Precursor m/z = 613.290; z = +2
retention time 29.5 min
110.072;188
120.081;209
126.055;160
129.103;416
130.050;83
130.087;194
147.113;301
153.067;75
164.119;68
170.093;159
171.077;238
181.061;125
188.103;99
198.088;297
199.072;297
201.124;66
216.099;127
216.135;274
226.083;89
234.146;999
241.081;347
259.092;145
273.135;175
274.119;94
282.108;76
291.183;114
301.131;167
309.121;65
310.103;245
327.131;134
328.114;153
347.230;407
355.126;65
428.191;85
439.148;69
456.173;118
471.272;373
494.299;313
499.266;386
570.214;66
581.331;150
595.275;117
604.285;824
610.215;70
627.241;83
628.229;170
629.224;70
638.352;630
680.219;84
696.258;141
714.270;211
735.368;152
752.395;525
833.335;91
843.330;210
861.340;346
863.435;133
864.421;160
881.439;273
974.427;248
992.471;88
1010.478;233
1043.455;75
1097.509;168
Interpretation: QSEENGSFLSK
Match probability: 99%
Mods: none
Theoretical neutral mass: 1224.5622 Da
Explained intensity: 69%
Bond coverage: 10 of 10
Identified fragments: 234.146: y2, 604.285: precursor-H2O++, 638.352: y6, 752.395: y7, 129.103: y1-H2O, 347.230: y3, 241.081: internal EE-H2O, 861.340: b8-H2O, 494.299: y4, 147.113: y1, 198.088: b2-H2O, 199.072: b2-NH3, 216.135: y2-H2O, 881.439: y8, 974.427: b9-H2O, 1010.478: y9, 714.270: b7-H2O, 120.081: imm. F, 130.087: y1-NH3, 628.229: b6-NH3, 1097.509: y10, 328.114: b3-NH3, 735.368: y7-NH3, 581.331: y5, 259.092: internal EE, 327.131: b3-H2O, 863.435: y8-H2O, 216.099: b2, 456.173: b4-H2O, 188.103: a2, 992.471: y9-H2O, 627.241: b6-H2O, 201.124: internal LS, 570.214: b5-H2O

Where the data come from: Biological source: Homo sapiens. Fragmentation type: HCD.